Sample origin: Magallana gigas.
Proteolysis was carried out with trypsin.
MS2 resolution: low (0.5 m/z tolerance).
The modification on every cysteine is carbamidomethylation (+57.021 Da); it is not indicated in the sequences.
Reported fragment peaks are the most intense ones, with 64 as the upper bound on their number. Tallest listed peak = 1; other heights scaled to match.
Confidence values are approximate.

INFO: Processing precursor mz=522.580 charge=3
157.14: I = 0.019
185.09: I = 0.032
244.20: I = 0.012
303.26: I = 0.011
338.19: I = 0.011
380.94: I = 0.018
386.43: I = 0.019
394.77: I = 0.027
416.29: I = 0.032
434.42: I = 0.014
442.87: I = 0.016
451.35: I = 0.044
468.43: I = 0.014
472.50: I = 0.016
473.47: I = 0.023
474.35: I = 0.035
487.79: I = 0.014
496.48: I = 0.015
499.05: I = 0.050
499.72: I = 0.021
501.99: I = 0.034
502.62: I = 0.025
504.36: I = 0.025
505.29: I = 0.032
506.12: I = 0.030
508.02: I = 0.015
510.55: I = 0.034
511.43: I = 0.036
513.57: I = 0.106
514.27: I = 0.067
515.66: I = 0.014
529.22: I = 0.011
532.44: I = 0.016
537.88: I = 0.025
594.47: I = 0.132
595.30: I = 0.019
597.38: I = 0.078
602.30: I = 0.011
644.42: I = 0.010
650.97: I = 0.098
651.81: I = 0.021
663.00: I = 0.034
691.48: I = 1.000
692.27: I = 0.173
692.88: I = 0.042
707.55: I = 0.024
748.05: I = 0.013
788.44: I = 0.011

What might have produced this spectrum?
- ALGMEEYQEPDKR [0.99]

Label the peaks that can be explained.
[(597.38, "y9++"), (663.00, "y10++"), (691.48, "y11++"), (185.09, "b2")]

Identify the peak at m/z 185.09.
m/z 185.09 is labelled b2, which refers to the first 2 residues (AL), charge 1+.

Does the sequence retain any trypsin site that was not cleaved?
1, C-terminal to K12.